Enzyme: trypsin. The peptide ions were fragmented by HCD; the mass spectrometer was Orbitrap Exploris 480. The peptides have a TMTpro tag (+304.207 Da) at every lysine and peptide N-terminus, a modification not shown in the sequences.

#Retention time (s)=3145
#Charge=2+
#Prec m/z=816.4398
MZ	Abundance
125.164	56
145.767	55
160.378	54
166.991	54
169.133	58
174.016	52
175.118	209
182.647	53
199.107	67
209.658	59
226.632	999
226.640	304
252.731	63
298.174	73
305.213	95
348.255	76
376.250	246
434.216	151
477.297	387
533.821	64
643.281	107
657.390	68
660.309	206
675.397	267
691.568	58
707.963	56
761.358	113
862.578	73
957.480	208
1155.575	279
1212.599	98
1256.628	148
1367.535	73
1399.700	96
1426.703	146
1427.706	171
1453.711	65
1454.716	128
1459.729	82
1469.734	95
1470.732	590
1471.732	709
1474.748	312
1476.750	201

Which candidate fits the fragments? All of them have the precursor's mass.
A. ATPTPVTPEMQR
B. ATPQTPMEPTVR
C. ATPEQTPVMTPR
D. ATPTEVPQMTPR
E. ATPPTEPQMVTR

Answer A: ATPTPVTPEMQR. Count the b and y ions that match: 10 for A, 5 for B, 5 for C, 7 for D and 5 for E.

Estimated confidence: high, 99%
Interpreted peaks: 175.12 [y1 +R], 434.22 [y3 +MQ], 660.31 [y5 +PE], 761.36 [y6 +T], 957.48 [y8 +PV], 1155.58 [y10 +PT], 1256.63 [y11 +T], 376.25 [b1 +A], 477.30 [b2 +T], 675.40 [b4 +PT], 643.28 [y5-NH3], 657.39 [b4-H2O], 348.26 [a1], 298.17 [int TPV], 305.21 [cleaved tag]